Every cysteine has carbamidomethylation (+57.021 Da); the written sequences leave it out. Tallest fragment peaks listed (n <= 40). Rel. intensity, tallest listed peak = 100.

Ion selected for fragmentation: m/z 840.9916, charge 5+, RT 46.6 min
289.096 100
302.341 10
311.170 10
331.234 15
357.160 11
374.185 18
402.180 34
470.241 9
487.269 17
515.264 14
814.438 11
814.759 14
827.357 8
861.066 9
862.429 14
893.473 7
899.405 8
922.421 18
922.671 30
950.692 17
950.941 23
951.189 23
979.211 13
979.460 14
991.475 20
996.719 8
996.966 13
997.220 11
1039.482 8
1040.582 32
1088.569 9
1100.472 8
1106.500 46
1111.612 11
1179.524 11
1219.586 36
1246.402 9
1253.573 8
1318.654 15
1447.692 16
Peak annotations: 289.10 [b3]; 331.23 [y3]; 374.19 [a4]; 402.18 [b4]; 487.27 [a5]; 515.26 [b5]; 862.43 [y7]; 893.47 [y15^2]; 991.48 [y8]; 1088.57 [y18^2]; 1106.50 [y9]; 1219.59 [y10]; 1318.65 [y11]; 1447.69 [y12]
Candidate sequences:
* GCALLGMECHVCCPDHKDFKPIKEVIDECEEIIAK [good, 90%]
Molecular formula: C178H286N48O57S6 | Theoretical neutral mass: 4199.9281 Da | Bonds covered: 12 of 34 | Neutral mass: 4199.922 Da | Order not shown by the fragments: G1-A3, G6-K17, D18-K20, P21-K23, C29-I32, I33-K35

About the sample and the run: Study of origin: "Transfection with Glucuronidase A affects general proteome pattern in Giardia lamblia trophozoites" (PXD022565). Taxon: Giardia duodenalis assemblage B. Conditions of this sample: strain: WBC6; material: trophozoites; genotype: wild type (untransfected); medium: modified TYI-S-33. The proteins had been digested by trypsin. Mass spectrometer Q Exactive HF, fragmentation HCD.